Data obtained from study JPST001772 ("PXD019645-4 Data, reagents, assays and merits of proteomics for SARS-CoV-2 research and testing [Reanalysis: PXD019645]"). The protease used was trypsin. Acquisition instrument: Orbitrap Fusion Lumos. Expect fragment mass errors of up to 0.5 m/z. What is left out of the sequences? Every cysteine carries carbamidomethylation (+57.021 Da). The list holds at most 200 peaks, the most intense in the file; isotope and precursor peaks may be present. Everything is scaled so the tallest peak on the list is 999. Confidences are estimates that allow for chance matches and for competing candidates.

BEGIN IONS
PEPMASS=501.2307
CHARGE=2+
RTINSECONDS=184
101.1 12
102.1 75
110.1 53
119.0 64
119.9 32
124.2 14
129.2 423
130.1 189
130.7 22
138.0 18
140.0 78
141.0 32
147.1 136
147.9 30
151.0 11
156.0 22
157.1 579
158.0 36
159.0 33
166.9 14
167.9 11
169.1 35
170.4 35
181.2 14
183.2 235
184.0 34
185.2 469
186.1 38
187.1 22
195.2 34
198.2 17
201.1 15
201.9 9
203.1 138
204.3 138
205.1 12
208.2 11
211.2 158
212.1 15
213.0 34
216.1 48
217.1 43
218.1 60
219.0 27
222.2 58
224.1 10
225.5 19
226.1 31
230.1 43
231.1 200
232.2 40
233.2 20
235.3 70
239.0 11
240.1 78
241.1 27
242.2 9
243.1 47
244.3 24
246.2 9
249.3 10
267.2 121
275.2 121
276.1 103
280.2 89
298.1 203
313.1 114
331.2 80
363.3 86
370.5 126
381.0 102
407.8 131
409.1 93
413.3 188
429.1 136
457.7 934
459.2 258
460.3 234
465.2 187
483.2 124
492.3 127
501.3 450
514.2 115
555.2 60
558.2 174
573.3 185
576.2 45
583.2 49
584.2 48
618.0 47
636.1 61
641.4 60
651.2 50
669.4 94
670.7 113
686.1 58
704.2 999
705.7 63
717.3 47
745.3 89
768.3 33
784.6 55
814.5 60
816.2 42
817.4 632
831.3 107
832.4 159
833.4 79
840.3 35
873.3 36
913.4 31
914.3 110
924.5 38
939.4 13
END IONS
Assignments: [(147.1, "y1 +K"), (276.1, "y2 +E"), (413.3, "y3 +H"), (573.3, "y4 +C"), (704.2, "y5 +M"), (817.4, "y6 +I"), (914.3, "y7 +P"), (457.7, "y7^2"), (185.2, "b2 +SP"), (298.1, "b3 +I"), (429.1, "b4 +M"), (129.2, "y1-H2O"), (555.2, "y4-H2O"), (280.2, "b3-H2O"), (157.1, "a2"), (492.3, "parent-H2O^2"), (110.1, "H immonium")]
Hits:
* SPIMCHEK (confidence 99%)
Mods: only the fixed ones; Monoisotopic mass: 1000.4470 Da; Mass error: -0.2 ppm